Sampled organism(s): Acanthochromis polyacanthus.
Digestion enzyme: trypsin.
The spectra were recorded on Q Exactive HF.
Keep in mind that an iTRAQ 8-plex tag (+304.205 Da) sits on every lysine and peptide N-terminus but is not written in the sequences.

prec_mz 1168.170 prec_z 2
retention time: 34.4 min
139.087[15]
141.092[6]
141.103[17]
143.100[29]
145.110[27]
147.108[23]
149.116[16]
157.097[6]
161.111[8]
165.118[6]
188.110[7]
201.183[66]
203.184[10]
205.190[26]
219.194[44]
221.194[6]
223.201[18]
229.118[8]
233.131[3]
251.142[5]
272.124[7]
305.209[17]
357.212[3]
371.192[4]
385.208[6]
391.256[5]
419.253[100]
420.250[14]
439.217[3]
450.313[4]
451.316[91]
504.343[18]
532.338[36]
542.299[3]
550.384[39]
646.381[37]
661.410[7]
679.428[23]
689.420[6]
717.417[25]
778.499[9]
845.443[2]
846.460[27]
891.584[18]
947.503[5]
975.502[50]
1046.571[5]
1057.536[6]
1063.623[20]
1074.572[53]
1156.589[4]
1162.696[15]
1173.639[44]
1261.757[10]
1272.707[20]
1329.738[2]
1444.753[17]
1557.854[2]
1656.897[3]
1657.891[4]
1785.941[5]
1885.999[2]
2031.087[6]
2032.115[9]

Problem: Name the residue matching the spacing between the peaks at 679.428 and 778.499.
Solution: The difference is 99.071, which corresponds to valine (V), residue mass 99.068.

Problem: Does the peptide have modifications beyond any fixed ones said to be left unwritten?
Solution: No modification to report.

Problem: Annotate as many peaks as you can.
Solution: y1 +K = 451.316; y2 +V = 550.384; y3 +E = 679.428; y4 +V = 778.499; y5 +L = 891.584; y7 +GD = 1063.623; y8 +V = 1162.696; y9 +V = 1261.757; b1 +N = 419.253; b2 +I = 532.338; b3 +N = 646.381; b4 +A = 717.417; b5 +E = 846.460; b6 +E = 975.502; b7 +V = 1074.572; b8 +V = 1173.639; b9 +V = 1272.707; b10 +G = 1329.738; b11 +D = 1444.753; b12 +L = 1557.854; b13 +V = 1656.897; b14 +E = 1785.941; y3-H2O = 661.410; b7-NH3 = 1057.536; a1 = 391.256; a2 = 504.343; a4 = 689.420; a6 = 947.503; a7 = 1046.571; internal VG = 157.097; internal EV = 229.118; internal VGD = 272.124; internal VVGD = 371.192; internal VGDL = 385.208; intact tag = 305.209; b13 13C = 1657.891

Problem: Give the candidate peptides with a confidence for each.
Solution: {"NINAEEVVVGDLVEVK": "99%"}

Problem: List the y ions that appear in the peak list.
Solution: y1, y2, y3, y4, y5, y7, y8 and y9.

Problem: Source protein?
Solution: Sodium/potassium-transporting ATPase subunit alpha (A0A3Q1F6B1), residues 179 to 194; number of other genes with the same peptide: 3.